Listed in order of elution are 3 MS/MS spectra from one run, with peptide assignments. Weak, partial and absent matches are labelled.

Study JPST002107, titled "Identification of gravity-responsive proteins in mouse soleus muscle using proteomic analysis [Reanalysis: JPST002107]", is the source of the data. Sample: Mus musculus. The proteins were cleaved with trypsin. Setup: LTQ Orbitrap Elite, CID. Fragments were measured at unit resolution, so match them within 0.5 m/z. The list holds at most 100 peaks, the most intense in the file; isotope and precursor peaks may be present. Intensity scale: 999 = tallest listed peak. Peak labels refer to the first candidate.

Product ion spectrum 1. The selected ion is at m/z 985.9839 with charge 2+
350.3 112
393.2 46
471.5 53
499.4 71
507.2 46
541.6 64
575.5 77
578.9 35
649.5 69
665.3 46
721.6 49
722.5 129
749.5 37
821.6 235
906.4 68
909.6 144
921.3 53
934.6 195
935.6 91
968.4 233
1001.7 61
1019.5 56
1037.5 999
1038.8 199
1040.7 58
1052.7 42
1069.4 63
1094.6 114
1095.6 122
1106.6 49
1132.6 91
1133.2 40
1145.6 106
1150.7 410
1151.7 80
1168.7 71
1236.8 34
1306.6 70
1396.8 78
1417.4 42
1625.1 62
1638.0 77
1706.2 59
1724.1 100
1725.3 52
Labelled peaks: y(6) 665.3; y(8) +ED 909.6; y(10) +GA 1037.5; y(11) +L 1150.7; y(13) +FV 1396.8; y(15) +DI 1625.1; b(5) 575.5; b(6) +F 722.5; b(7) +V 821.6; b(8) +L 934.6; b(12) 1306.6; b(16) 1724.1; y(10)-H2O 1019.5; y(11)-H2O 1132.6; b(8) isotope 935.6; y(11) isotope 1151.7
Plausible peptides:
  (cam)-AAFDIFVLGAEDGC(cam)ISTK (prob. 40%)

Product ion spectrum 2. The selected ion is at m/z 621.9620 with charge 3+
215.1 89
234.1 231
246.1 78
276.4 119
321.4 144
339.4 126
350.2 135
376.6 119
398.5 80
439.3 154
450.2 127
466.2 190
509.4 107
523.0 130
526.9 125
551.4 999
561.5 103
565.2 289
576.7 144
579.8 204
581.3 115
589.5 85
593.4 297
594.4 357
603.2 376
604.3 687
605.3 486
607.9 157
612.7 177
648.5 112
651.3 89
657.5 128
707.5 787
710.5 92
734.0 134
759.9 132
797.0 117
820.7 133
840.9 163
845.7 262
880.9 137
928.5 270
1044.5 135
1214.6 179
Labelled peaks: y(5) 551.4; y(7) +GV 707.5; y(8) +L 820.7; b(8) 1044.5; b(8) 2+ 523.0; b(10) +LG 1214.6; b(10) 2+ 607.9; b(11) 2+ +V 657.5; b(15) 2+ 845.7; y(11)-NH3 3+ 398.5; b(11)-H2O 2+ 648.5; y(2) or y(5) 2+ 276.4
Plausible peptides:
  NFDDYMK(carb)SLGVGFATR (prob. 40%)

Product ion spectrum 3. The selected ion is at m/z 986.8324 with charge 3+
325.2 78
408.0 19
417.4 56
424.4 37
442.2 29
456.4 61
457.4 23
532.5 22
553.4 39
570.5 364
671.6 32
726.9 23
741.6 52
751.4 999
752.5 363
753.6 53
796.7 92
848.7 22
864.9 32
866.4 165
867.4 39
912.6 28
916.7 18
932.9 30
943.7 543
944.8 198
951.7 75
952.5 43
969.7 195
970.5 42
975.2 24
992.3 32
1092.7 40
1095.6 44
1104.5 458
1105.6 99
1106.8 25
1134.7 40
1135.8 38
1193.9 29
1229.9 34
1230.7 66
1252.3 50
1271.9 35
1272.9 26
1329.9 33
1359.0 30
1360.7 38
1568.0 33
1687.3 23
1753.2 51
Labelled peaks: y(7) 751.4; y(8) +D 866.4; y(10) +LL 1092.7; y(11) +H 1229.9; y(17) 2+ 969.7; y(22) 2+ 1252.3; b(4) 456.4; b(10) 1134.7; b(11) +H 1271.9; b(19) 2+ 1104.5; b(19)-H2O 2+ 1095.6; b(4) isotope 457.4; y(7) isotope 752.5; y(8) isotope 867.4; b(11) isotope 1272.9
Plausible peptides:
  IRADAYFSPIHSQ(deam)LEHLLDPSSFTGR (prob. 60%)